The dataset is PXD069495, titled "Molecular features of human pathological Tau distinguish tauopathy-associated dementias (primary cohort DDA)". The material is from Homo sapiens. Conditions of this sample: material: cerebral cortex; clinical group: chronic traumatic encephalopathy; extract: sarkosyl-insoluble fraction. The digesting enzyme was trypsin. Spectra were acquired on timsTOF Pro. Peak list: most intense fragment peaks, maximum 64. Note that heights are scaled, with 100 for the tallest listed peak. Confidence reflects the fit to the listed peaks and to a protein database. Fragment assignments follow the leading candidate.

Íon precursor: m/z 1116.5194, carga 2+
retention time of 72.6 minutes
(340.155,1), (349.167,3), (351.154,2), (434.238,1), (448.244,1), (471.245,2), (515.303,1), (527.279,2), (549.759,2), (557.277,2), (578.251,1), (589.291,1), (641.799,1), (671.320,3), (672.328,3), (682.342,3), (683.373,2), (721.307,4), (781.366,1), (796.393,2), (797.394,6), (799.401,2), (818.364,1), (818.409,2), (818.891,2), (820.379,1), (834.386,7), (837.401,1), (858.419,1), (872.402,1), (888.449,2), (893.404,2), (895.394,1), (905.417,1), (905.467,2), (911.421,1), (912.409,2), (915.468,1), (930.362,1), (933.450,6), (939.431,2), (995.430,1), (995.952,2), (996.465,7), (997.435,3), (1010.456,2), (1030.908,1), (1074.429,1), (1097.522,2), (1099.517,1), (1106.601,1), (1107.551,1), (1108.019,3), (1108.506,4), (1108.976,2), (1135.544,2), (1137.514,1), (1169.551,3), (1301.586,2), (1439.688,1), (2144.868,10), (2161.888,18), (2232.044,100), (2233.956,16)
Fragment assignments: {"y2": 349.167, "b4": 471.245, "y11-NH3(2+)": 641.799, "b6": 671.320, "y5": 682.342, "y13(2+)": 781.366, "y6": 796.393, "b7": 834.386, "y15-H2O(2+)": 872.402, "y7-H2O": 893.404, "a8": 905.467, "y7": 911.421, "b8": 933.450, "y9": 1097.522, "precursor-NH3(2+)": 1108.019, "b10": 1135.544, "precursor": 2232.044}
First choice: EILDEAYVMASVDNPHVC[Propionamide]R
Reliability: very strong, 99%
Elemental formula: C95H150N26O32S2 | Monoisotopic mass: 2231.0351 Da | Precursor mass error: -4.9 ppm | Matched intensity: 52% | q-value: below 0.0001 | Source protein: Epidermal growth factor receptor (EGFR, P00533) | Species: Homo sapiens | Residues the ladder does not order: E1-D4, E5-A6, M9-A10, S11-V12, P15-V17, C18-R19